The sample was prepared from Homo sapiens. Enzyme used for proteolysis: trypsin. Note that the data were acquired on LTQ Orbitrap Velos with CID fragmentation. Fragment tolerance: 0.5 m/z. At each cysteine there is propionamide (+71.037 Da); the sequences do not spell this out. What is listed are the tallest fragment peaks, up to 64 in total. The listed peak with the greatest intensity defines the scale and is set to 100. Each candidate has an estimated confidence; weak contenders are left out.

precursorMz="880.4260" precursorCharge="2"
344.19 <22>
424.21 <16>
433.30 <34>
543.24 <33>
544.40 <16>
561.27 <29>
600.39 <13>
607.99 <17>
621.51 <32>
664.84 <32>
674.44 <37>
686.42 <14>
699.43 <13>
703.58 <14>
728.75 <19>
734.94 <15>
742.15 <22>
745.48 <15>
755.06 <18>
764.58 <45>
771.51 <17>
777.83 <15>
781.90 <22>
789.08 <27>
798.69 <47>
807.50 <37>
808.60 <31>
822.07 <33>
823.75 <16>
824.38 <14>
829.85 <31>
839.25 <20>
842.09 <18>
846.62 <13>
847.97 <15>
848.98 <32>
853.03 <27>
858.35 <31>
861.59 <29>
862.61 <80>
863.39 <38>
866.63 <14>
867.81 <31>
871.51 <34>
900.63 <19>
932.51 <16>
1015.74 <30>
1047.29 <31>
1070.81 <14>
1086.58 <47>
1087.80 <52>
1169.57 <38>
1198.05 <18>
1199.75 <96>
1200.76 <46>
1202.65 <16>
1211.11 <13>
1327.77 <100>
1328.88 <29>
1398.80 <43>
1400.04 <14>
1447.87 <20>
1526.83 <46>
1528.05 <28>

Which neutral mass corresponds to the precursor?
M = (m/z − 1.00728) × 2 = 1758.837 Da.

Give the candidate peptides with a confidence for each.
  LSELDDRADALQAGASQ (0.99)

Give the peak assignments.
y4-H2O+ 344.19
y5+ 433.30
y6+ 561.27
b11++ 600.39
y7+ 674.44
y8+ 745.48
y15-H2O++ 771.51
b16++ 807.50
p-H2O++ 871.51
b8+ 900.63
b10+ 1086.58
y11+ 1087.80
b11+ 1199.75
b11+ iso1 1200.76
y12+ 1202.65
b12+ 1327.77
b12+ iso1 1328.88
b13+ 1398.80
b15+ 1526.83

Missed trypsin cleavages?
Missed after R7; count 1.

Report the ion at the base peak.
The annotation at m/z 1327.77 is b12+, which stands for the first 12 residues (LSELDDRADALQ), charge 1+.